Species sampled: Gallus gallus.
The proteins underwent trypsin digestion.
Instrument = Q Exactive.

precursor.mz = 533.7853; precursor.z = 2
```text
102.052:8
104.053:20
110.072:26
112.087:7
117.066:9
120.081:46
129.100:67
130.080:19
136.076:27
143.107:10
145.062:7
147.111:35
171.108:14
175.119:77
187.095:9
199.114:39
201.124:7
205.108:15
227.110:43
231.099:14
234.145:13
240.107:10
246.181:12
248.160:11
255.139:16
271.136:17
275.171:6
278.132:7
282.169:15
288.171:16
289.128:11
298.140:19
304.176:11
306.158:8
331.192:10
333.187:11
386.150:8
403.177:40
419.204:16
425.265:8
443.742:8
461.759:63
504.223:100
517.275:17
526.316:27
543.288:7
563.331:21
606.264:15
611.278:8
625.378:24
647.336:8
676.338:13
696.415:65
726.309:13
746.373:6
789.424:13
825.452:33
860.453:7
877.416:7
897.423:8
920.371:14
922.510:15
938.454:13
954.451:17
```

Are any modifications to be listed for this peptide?
None.

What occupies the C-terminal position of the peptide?
Residue: arginine (R).

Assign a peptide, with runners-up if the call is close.
GSPEAVTHLR (prob. 0.99)

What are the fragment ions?
y1 (175.12), y3 (425.27), y5 (625.38), y6 (696.42), y7 (825.45), y8 (922.51), y8²⁺ (461.76), b2 (145.06), a2 (117.07), internal PEA (298.14), imm(H) (110.07), imm(R-NH3) (112.09)

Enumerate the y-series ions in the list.
y1, y3, y5, y6, y7 and y8.

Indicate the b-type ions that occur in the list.
b2.

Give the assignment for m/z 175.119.
At m/z 175.119: y1, corresponding to the last residue (R), charge 1+.